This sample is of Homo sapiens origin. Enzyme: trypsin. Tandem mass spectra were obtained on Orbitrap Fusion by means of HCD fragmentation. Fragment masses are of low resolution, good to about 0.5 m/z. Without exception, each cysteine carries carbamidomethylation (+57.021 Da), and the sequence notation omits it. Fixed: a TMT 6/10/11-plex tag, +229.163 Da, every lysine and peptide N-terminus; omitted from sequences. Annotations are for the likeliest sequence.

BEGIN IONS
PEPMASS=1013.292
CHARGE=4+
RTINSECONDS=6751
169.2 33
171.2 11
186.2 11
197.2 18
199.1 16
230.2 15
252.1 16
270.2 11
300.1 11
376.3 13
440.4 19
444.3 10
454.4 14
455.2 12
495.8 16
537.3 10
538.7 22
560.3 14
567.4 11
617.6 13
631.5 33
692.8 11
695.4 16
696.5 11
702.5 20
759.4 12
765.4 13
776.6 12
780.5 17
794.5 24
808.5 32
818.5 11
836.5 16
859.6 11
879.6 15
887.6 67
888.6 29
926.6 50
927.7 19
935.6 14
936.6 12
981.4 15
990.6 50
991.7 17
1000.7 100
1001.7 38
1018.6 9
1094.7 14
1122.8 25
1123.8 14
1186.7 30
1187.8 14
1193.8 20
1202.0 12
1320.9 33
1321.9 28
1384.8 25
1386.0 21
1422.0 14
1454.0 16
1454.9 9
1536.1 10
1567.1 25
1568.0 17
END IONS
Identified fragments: y6 at 695.4 | y7 +V at 794.5 | y9 +PV at 990.6 | y11 +PV at 1186.7 | y13 +PT at 1384.8 | b3 +AMQ at 560.3 | b4 +A at 631.5 | b5 +A at 702.5 | b6 +G at 759.4 | b7 +Q at 887.6 | b8 +I at 1000.7 | b13 at 1454.0 | b14 +L at 1567.1 | y7-H2O at 776.6 | a7 at 859.6 | b7 isotope at 888.6 | y9 isotope at 991.7 | b8 isotope at 1001.7 | y11 isotope at 1187.8 | y13 isotope at 1386.0 | b13 isotope at 1454.9 | b14 isotope at 1568.0
Sequence: AMQAAGQIPATALLPTM(+15.99)TPDGLAVTPTPVPVVGSQM(+15.99)TR
Est. probability: 0.90
Molecular formula: C173[13C]4H298N45[15N]O55S3; Calculated mass: 4049.1202 Da; Bonds covered: 13 of 37; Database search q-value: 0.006; Organism: Homo sapiens; Neutral mass: 4049.139 Da; Order not shown by the fragments: A1-Q3, P9-L13, P15-T25, P26-T27, P28-V29, P30-V31, G33-R38